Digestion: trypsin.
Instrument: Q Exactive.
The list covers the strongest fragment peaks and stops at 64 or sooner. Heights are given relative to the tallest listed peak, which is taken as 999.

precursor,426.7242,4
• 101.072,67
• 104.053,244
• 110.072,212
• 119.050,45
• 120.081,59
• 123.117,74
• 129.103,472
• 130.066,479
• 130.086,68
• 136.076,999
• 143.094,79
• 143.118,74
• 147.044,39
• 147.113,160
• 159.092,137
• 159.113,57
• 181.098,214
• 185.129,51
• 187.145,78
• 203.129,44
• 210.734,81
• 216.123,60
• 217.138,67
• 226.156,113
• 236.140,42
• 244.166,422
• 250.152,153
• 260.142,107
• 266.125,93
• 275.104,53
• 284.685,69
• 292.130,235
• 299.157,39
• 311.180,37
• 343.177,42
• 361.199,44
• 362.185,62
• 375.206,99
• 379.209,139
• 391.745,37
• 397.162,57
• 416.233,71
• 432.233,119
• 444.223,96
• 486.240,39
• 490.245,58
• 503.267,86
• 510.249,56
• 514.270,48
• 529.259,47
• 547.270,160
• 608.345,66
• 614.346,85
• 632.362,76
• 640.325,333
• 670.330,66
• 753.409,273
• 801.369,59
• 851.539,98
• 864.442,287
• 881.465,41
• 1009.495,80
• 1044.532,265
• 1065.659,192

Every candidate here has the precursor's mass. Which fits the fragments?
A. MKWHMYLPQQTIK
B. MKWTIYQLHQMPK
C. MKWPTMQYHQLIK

B fits best. b and y ions matched to peaks: 2 for A, 10 for B and 3 for C.

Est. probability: 99%
Identified fragments:
101.072 → imm(Q)
104.053 → imm(M)
110.072 → imm(H)
129.103 → y1-18
130.086 → y1-17
136.076 → imm(Y)
147.113 → y1
159.092 → imm(W)
226.156 → y2-18
244.166 → y2
260.142 → b2
266.125 → HQ internal
292.130 → YQ internal
375.206 → y3
379.209 → QLH internal
397.162 → HQM internal
416.233 → KWT internal
486.240 → y4-17
503.267 → y4
510.249 → LHQM internal
529.259 → b4-18
547.270 → b4
640.325 → y5
753.409 → y6
864.442 → y7-17
881.465 → y7
1044.532 → y8